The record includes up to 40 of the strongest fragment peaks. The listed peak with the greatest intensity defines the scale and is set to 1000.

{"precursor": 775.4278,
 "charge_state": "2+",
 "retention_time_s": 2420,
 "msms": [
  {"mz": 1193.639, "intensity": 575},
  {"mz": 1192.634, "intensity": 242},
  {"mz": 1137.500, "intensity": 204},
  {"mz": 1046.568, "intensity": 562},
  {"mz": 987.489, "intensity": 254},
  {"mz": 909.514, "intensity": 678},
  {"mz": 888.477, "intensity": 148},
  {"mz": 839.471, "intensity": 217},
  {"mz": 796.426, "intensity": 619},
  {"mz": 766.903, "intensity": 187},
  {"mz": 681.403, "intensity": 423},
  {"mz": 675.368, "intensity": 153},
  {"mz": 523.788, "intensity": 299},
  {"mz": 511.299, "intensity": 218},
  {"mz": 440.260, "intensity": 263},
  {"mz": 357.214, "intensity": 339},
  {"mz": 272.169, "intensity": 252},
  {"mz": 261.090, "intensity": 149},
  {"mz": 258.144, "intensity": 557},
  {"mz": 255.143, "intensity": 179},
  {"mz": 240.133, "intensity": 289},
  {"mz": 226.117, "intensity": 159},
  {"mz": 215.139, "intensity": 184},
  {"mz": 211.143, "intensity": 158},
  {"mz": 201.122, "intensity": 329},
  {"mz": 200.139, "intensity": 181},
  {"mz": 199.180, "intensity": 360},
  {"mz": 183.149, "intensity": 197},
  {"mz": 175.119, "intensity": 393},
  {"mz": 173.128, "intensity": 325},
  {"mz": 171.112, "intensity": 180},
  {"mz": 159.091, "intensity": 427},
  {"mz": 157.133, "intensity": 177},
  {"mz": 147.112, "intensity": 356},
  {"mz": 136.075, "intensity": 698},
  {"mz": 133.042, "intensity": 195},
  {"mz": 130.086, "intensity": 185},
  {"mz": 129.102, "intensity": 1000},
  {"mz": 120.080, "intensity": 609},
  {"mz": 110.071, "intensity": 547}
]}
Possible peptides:
1) SLGVFHLDGIAPAPR: almost certain, 99%
Mods: none; Calculated monoisotopic mass: 1548.8413 Da; Precursor error: -0.1 ppm; Intensity explained: 59%; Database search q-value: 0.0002
Peaks accounted for:
mz,ion
110.071,imm. H
120.080,imm. F
171.112,LG internal
173.128,a2
175.119,y1
201.122,b2
240.133,b3-H2O
255.143,y2-NH3
258.144,b3
272.169,y2
357.214,b4
440.260,y4
511.299,y5
523.788,y10²⁺
675.368,y13²⁺
681.403,y7
766.903,parent-NH3²⁺
796.426,y8
909.514,y9
1046.568,y10
1193.639,y11

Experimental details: Sample details: organism: human gut metagenome; material: feces (ex vivo cultured gut microbiota). The protease used was trypsin. Instrument: Orbitrap Exploris 480, HCD.